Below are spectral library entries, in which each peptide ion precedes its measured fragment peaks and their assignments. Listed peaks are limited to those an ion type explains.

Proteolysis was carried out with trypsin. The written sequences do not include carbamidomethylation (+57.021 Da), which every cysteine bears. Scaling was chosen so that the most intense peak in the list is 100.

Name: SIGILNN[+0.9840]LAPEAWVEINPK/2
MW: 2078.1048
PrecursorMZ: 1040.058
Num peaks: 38
129.102 14 y1-H2O
130.086 4 y1-NH3
147.112 9 y1
159.092 4 W immonium
173.128 13 a2
201.123 10 b2
227.101 3 int PE
228.133 9 int LN
229.118 4 int N[+0.9840]L
244.165 21 y2
258.144 35 b3
284.196 9 int IGI
298.139 9 int APE
325.186 3 int INP
341.180 3 y3-NH3
343.160 12 int LNN[+0.9840]
343.233 21 a4
353.218 17 b4-H2O
358.207 12 y3
371.227 21 b4
414.198 4 int NN[+0.9840]LA
456.247 3 int ILNN[+0.9840]
456.316 4 a5
466.302 8 b5-H2O
471.291 11 y4
484.312 4 b5
581.327 4 b6-NH3
600.333 11 y5
695.368 4 b7-H2O
696.359 12 b7-NH3
712.326 11 int PEAWVE
885.478 5 y7
1182.612 100 y10
1253.657 37 y11
1366.728 14 y12
1481.754 4 y13
1595.797 18 y14
1708.891 4 y15
Certainty: 90%
Alternatives: SIGILN[+0.9840]NLAPEAWVEINPK [5%]

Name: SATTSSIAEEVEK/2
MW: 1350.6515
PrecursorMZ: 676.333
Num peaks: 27
129.102 34 y1-H2O
130.086 32 y1-NH3
131.081 37 a2
147.113 41 y1
159.076 45 b2
175.108 17 int TT-CO
185.092 22 int TT-H2O
185.128 6 int IA
201.087 6 int AE
201.123 10 int SI
203.103 18 int TT
242.113 10 b3-H2O
258.144 7 y2-H2O
260.124 19 b3
276.155 16 y2
343.161 24 b4-H2O
375.224 10 y3
504.267 19 y4
615.294 8 y5-H2O
633.308 21 y5
704.345 76 y6
817.432 32 y7
904.460 53 y8
973.478 9 y9-H2O
991.494 100 y9
1092.542 41 y10
1193.583 17 y11
Certainty: 99%

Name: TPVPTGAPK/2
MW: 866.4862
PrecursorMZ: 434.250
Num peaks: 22
129.102 15 y1-H2O
130.086 7 y1-NH3
147.113 17 y1
169.133 28 int PV-CO
171.113 19 a2
197.128 15 int PV
199.108 26 b2
226.155 7 y2-H2O
244.166 26 y2
256.129 2 int PTG
280.164 5 b3-H2O
285.666 15 y6^2
298.176 10 b3
327.166 18 int PTGA
372.224 6 y4
383.726 6 y8^2
473.270 3 y5
552.316 3 y6-H2O
570.324 100 y6
606.325 2 b7-H2O
669.393 16 y7
766.442 5 y8
Certainty: 99%